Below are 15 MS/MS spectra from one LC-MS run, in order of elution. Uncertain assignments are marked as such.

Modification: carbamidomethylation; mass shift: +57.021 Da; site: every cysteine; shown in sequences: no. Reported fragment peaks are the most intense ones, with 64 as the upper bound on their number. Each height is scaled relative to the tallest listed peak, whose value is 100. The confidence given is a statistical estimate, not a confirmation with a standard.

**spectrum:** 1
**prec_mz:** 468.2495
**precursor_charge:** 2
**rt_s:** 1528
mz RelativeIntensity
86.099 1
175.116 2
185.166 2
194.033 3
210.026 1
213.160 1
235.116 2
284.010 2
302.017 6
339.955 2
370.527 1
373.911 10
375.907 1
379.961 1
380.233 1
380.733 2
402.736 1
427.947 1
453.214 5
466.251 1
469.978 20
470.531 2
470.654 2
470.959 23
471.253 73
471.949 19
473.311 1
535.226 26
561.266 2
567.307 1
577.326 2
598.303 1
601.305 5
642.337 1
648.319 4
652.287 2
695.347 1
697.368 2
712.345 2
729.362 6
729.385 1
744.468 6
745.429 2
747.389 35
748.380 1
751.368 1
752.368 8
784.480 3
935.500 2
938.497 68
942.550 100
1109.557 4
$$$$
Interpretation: none found

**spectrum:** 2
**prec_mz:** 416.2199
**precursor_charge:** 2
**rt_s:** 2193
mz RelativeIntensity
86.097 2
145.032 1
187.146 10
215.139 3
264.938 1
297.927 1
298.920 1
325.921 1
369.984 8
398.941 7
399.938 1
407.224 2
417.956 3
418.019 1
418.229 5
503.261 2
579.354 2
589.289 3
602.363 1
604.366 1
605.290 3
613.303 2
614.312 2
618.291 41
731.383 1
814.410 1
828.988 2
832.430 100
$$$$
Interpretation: no confident match

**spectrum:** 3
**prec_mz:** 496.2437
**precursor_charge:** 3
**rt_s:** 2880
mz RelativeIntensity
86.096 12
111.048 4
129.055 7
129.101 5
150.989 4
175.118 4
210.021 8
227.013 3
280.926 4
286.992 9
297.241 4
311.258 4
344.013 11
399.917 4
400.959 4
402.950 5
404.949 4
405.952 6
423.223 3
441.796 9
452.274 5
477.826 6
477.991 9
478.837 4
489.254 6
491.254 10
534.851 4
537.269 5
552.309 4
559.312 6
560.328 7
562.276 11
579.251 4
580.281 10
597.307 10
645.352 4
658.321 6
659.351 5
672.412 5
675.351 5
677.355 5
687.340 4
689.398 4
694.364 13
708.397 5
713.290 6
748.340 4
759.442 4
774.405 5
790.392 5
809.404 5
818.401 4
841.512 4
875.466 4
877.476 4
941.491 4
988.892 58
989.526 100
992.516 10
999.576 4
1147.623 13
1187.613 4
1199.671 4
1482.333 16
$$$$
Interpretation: unknown

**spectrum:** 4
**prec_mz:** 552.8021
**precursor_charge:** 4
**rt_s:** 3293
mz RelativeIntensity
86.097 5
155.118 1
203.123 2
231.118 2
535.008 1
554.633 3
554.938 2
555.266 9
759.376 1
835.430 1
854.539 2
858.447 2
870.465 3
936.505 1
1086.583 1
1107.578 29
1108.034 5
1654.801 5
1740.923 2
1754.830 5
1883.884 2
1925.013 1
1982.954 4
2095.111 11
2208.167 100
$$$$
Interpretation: IGINAPKDVAVHREEIYQR (very low, 30%)
Peak annotations: {"y14++": 870.47, "y16": 1925.01, "y18": 2095.11, "immonium L/I": 86.10}

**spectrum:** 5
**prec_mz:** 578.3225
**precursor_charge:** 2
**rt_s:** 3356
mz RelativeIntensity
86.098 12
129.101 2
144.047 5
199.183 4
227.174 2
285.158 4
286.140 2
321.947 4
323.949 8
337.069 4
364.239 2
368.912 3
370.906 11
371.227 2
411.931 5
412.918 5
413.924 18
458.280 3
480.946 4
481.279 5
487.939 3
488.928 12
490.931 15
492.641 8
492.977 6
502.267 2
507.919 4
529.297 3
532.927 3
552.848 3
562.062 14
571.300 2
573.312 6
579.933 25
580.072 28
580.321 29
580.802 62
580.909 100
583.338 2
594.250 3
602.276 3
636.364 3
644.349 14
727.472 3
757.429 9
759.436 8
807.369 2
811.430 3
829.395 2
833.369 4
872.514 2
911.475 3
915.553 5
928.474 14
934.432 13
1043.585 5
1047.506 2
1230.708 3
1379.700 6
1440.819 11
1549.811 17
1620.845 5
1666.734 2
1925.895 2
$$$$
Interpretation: LGDILAAQAQR (low, 60%)
Peak annotations: {"y4": 502.27, "y5": 573.31, "y6": 644.35, "y7": 757.43, "b3": 286.14, "b6": 583.34, "b7-H2O": 636.36, "immonium L/I": 86.10}

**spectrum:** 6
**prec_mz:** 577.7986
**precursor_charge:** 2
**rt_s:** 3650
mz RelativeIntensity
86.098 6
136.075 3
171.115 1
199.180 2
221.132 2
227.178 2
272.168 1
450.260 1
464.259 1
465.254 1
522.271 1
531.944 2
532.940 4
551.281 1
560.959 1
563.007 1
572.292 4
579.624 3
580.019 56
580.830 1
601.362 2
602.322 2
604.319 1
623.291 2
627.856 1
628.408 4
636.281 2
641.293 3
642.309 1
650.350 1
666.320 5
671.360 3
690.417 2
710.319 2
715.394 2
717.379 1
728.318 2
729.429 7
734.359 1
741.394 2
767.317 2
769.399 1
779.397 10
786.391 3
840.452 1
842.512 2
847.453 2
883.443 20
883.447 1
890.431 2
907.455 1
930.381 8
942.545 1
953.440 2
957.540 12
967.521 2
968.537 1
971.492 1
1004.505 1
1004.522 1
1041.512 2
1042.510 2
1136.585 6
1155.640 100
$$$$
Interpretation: none found

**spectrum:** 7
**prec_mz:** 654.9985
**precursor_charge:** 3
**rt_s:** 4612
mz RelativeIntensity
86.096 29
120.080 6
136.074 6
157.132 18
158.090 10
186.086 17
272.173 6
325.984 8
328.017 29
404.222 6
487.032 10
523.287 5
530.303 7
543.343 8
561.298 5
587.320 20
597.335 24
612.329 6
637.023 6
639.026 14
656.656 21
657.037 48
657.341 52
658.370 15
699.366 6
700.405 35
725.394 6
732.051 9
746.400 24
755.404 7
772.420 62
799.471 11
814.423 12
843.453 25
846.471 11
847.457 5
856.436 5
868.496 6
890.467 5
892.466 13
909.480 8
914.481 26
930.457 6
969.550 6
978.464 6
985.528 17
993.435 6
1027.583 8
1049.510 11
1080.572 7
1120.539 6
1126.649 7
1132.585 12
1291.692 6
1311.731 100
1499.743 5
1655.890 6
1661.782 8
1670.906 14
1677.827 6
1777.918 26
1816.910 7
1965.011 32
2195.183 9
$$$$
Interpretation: none found

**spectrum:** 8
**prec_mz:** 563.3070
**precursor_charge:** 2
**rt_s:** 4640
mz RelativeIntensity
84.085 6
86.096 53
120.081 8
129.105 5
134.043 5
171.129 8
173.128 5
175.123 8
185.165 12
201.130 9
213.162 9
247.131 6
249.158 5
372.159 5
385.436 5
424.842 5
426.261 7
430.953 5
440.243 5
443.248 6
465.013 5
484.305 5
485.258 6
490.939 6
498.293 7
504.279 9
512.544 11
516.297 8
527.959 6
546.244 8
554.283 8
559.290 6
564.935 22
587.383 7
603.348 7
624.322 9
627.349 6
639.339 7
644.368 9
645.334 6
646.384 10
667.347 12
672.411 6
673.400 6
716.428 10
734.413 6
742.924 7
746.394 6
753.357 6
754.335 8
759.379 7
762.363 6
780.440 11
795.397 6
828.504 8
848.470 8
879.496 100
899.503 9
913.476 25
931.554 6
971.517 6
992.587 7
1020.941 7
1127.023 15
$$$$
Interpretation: not identified

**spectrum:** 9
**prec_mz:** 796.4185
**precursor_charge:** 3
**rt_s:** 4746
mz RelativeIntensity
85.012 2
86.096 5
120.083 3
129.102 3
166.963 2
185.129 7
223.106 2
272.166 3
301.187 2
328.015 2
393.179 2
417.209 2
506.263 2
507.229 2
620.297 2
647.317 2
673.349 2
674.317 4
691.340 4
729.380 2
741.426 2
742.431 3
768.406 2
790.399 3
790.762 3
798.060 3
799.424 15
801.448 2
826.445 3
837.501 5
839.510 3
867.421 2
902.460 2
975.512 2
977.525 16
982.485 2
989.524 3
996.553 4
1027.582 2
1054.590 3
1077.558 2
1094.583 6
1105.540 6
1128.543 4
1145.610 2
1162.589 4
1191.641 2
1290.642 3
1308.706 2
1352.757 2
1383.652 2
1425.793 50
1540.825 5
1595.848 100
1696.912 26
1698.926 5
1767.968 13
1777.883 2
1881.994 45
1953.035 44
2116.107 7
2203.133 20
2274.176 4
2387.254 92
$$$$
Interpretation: IASYANAGVDPAIMGIGPVSATRR (fairly high, 90%)
Modified residues: none; Precursor mass error: -3.8 ppm
Peak annotations: {"y14": 1425.79, "y15": 1540.83, "y17": 1696.91, "y18": 1767.97, "y19": 1881.99, "y20": 1953.04, "y21": 2116.11, "y22": 2203.13, "y23": 2274.18, "b2": 185.13, "b3": 272.17, "b5": 506.26, "b6": 620.30, "b7": 691.34, "y8-NH3": 826.45, "y10-NH3": 996.55, "b4-H2O": 417.21, "b7-NH3": 674.32, "parent-NH3+++": 790.76, "parent": 2387.25, "ASYA internal": 393.18, "immonium L/I": 86.10}

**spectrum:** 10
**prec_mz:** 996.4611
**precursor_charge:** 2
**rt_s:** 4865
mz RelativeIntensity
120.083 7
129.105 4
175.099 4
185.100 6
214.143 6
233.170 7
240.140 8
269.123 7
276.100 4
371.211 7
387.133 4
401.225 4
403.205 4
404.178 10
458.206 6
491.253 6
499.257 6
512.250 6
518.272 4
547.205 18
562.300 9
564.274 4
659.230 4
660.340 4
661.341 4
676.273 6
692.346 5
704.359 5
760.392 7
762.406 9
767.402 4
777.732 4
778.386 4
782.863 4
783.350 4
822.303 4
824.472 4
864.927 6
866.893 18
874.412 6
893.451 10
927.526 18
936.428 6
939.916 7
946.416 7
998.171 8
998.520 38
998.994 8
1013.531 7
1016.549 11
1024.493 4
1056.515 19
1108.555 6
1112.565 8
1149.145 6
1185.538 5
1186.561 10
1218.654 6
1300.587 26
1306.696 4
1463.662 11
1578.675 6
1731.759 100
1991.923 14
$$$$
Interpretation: LFPGNYDEYMTVATQSR (high, 99%)
Modified residues: none; Precursor mass error: -0.9 ppm
Peak annotations: {"y4": 491.25, "y5": 562.30, "y7": 762.41, "y8": 893.45, "y9": 1056.52, "y10": 1185.54, "y11": 1300.59, "y12": 1463.66, "y15": 1731.76, "y16++": 939.92, "b6": 692.35, "b8": 936.43, "b5-NH3": 512.25, "parent": 1991.92, "PGN internal": 269.12, "immonium F": 120.08}

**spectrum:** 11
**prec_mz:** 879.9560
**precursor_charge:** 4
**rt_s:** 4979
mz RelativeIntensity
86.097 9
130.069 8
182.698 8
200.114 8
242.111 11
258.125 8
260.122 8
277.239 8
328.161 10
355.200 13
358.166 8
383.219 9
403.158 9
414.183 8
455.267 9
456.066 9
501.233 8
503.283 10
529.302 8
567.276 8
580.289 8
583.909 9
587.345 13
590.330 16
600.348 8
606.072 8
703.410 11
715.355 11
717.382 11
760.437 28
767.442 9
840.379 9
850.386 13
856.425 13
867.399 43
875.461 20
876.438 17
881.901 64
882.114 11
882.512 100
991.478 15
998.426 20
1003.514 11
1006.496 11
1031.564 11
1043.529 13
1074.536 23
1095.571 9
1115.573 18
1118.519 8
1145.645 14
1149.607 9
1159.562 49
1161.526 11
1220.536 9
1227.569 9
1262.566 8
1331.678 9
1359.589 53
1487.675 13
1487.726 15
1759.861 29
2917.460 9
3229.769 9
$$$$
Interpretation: ATSIQVDASTLDNPEKLKQFQQAQDGLSGALSR (fairly high, 90%)
Modified residues: none; Precursor mass error: +2.6 ppm
Peak annotations: {"y6": 590.33, "y7": 703.41, "y8": 760.44, "y9": 875.46, "y10": 1003.51, "y11": 1074.54, "y24+++": 882.11, "y27": 2917.46, "y31+++": 1115.57, "b3": 260.12, "b7": 715.36, "y21-NH3++": 1149.61, "b3-H2O": 242.11, "b4-H2O": 355.20, "QQA internal": 328.16, "immonium L/I": 86.10}

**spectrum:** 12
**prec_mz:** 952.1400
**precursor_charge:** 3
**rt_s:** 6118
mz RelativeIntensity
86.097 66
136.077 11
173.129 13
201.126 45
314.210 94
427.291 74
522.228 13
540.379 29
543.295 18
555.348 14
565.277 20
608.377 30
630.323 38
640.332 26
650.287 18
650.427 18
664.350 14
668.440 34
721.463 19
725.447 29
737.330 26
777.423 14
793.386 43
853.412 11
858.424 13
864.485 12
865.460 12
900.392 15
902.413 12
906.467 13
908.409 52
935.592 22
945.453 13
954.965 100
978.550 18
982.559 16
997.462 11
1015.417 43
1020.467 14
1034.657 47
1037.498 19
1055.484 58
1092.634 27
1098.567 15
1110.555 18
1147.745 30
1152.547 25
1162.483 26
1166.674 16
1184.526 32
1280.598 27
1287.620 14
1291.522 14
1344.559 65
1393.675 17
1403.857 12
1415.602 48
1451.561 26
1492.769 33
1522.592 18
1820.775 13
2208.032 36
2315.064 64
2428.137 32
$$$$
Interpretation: none found

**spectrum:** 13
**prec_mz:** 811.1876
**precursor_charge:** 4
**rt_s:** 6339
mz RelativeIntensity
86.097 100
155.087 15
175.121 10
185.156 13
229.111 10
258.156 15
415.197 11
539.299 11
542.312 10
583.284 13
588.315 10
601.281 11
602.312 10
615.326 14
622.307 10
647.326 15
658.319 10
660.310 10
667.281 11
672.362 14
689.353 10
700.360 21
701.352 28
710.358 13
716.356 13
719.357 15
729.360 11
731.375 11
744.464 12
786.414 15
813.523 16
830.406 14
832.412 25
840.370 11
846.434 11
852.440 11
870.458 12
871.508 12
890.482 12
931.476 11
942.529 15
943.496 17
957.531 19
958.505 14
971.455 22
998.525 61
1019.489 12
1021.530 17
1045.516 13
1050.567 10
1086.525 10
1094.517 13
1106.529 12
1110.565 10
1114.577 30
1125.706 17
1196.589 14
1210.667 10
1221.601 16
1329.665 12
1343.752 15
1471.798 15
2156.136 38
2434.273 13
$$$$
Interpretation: no peptide assigned

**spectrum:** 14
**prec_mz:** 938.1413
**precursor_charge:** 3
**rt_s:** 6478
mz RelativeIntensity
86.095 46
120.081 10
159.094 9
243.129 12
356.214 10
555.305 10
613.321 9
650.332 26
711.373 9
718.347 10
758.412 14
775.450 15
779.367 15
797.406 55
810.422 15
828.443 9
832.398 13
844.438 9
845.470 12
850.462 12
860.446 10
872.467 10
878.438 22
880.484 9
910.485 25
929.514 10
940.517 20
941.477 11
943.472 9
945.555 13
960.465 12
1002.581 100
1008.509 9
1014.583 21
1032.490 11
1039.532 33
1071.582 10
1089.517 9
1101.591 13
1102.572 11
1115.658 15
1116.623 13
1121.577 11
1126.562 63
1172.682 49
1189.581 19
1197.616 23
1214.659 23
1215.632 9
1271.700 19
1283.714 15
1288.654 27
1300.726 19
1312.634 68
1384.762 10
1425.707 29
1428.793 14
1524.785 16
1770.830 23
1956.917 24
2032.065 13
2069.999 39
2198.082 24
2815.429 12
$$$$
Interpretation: MAVDTKLDSDLVVLDASELFESSVTK (low, 55%); else M[Oxidation]AVDTALDKDLVVLDASELFESSVTK (very low, 35%)
Peak annotations (best match): {"y6": 650.33, "y7": 797.41, "y8": 910.49, "y9": 1039.53, "y10": 1126.56, "y11": 1197.62, "y12": 1312.63, "y13": 1425.71, "y14": 1524.79, "b11": 1189.58, "b12": 1288.65, "b19++": 1008.51, "y16-NH3++": 860.45, "b9-H2O": 943.47, "b17-H2O++": 878.44, "immonium L/I": 86.10, "immonium F": 120.08}

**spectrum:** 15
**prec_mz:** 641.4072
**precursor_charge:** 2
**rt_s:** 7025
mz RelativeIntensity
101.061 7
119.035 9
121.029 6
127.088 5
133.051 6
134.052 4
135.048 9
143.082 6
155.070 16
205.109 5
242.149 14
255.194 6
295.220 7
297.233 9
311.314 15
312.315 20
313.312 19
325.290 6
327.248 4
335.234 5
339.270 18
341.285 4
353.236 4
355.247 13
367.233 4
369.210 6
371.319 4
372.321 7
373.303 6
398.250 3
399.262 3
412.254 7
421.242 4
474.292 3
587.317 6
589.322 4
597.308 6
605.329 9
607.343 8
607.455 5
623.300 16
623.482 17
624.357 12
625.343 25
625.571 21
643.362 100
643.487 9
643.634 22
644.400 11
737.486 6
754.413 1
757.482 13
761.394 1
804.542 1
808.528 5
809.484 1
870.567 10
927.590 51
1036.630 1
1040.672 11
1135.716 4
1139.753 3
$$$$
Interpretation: no reliable match

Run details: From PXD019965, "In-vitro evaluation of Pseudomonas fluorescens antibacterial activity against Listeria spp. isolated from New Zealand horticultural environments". The biological source of the sample is Pseudomonas fluorescens. Cultures grown 24 h in BHI broth, pelleted; whole-cell lysates urea-denatured, cysteines alkylated with iodoacetamide, trypsin digested; nanoLC-MS/MS on TripleTOF 6600 with information-dependent acquisition, ProteinPilot search against UniProt P. fluorescens. Experimental condition: material: cells; medium: BHI broth; time: 24 h growth; extract: whole-cell lysate, tryptic digest. Protein digestion was performed with trypsin. Mass spectrometer used: TripleTOF 6600.